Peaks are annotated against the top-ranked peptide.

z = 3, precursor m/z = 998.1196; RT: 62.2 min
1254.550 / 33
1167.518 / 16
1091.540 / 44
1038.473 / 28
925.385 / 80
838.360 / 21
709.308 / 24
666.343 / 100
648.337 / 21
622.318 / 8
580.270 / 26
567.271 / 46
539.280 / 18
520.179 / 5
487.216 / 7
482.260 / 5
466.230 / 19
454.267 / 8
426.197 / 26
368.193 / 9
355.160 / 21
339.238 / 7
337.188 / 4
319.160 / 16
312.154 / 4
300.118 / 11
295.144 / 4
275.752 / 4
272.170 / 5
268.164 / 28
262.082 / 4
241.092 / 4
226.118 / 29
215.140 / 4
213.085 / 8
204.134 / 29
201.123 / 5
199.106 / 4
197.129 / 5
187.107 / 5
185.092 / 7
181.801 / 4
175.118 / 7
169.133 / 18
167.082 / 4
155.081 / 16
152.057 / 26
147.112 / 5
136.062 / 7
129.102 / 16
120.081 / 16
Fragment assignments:
mz,ion
147.11,y1
204.13,y2
319.16,y3
466.23,y4
580.27,y5
709.31,y6
355.16,y6²⁺
838.36,y7
925.39,y8
1038.47,y9
1167.52,y10
1254.55,y11
185.09,b2
300.12,b3
567.27,b6
666.34,b7
1091.54,b11
129.10,y1-H2O
187.11,y2-NH3
167.08,b2-H2O
648.34,b7-H2O
539.28,a6
155.08,internal PG
169.13,internal VP-CO
197.13,internal VP
201.12,internal LS
213.09,internal PD
226.12,internal PQ
268.16,internal PGI
368.19,internal PVGN
426.20,internal PQEA
622.32,internal PQEAPV
120.08,immonium F
Peptide matches: {"SPDPGIVPQEAPVGNS(+79.97)LSELSEENFDGK": "98%"}
Elemental formula: C125H195N32O51P
Error: -0.6 ppm
Bond coverage: 16 of 27
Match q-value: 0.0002
Source protein: Protein transport protein Sec16A (SEC16A, O15027)
Protein's organism: Homo sapiens
Observed mass: 2991.337 Da
Residues the ladder does not order: S1-P2, P4-I6, P8-A11, P12-L17

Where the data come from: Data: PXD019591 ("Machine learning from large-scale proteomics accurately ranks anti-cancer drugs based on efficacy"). The sample is from Homo sapiens. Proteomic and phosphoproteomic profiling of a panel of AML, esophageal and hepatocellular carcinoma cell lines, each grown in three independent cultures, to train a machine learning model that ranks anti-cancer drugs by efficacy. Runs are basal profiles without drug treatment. Sample details: material: cancer cell line. Digestion of the proteins employed trypsin. Acquired on Q Exactive Plus.